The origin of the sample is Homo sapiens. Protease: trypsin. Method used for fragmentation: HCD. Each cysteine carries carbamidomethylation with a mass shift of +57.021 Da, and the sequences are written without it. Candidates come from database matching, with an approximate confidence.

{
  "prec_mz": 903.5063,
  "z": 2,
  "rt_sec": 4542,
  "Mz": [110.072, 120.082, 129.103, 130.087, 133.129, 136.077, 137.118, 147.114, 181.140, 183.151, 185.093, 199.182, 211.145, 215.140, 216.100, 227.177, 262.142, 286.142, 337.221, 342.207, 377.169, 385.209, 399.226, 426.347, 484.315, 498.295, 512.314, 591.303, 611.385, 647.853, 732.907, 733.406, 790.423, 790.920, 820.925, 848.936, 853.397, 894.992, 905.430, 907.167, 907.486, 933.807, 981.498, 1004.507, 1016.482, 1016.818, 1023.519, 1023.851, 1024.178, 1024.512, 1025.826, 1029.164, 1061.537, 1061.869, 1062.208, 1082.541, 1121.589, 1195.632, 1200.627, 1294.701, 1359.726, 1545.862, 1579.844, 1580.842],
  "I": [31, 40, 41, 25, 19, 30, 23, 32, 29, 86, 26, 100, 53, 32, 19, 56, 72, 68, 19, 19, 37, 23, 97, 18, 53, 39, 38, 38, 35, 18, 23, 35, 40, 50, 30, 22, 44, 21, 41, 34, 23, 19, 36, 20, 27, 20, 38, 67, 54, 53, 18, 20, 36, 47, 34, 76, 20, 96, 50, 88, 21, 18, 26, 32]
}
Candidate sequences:
1) LIDGIVLTKFDTIDDK - 99%
Modifications: none | Molecular formula: C82H136N18O27 | Monoisotopic mass: 1804.9822 Da | Explained intensity: 56% | Bond coverage: 12 of 15 | Protein's organism: Homo sapiens
Fragment ions: 147.114 -> y1; 262.142 -> y2; 377.169 -> y3; 591.303 -> y5; 853.397 -> y7; 981.498 -> y8; 1082.541 -> y9; 1195.632 -> y10; 1294.701 -> y11; 647.853 -> y11²⁺; 732.907 -> y13²⁺; 1579.844 -> y14; 790.423 -> y14²⁺; 227.177 -> b2; 342.207 -> b3; 399.226 -> b4; 512.314 -> b5; 611.385 -> b6; 129.103 -> y1-H2O; 130.087 -> y1-NH3; 199.182 -> a2; 484.315 -> a5; 894.992 -> precursor-NH3²⁺; 215.140 -> int LT; 286.142 -> int IDG; 385.209 -> int DGIV; 120.082 -> imm F; 733.406 -> y13²⁺ 13C; 790.920 -> y14²⁺ 13C; 1580.842 -> y14 13C